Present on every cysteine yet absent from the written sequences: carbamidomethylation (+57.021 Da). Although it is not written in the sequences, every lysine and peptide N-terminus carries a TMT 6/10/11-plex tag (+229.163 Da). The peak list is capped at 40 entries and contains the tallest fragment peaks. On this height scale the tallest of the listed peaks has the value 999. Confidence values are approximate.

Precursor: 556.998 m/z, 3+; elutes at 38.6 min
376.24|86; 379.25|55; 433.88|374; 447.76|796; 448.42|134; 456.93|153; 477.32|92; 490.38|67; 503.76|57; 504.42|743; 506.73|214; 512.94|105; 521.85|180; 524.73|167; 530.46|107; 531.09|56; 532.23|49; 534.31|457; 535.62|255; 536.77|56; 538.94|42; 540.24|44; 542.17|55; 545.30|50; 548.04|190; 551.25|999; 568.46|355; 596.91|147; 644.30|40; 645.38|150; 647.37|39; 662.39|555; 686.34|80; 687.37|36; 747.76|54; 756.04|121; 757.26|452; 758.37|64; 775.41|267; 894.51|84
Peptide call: QTVQAHLQGTK
Confidence in the match: 0.99
Modified residues: only the fixed ones
Formula: C67[13C]8H127N19[15N]2O21
Calculated monoisotopic mass: 1667.9724 Da
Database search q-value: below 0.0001
Protein's organism: Mus musculus
Observed mass: 1667.972 Da
Stretches of unproven order: Q1-Q4
Annotated peaks:
* 376.24 = y1+
* 447.76 = b6++
* 456.93 = y6++
* 477.32 = y2+
* 504.42 = b7++
* 534.31 = y3+
* 540.24 = b3-H2O+
* 551.25 = precursor-H2O+++
* 568.46 = b8++
* 596.91 = b9++ or y9-H2O++
* 644.30 = y4-H2O+
* 645.38 = y4-NH3+
* 662.39 = y4+
* 686.34 = b4+
* 687.37 = b4+ iso1
* 775.41 = y5+
* 894.51 = b6+

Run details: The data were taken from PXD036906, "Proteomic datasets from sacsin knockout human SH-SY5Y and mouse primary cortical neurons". Sample species: Mus musculus. Proteins were proteolysed with trypsin. These are CID spectra. Fragment masses are of low resolution, good to about 0.5 m/z.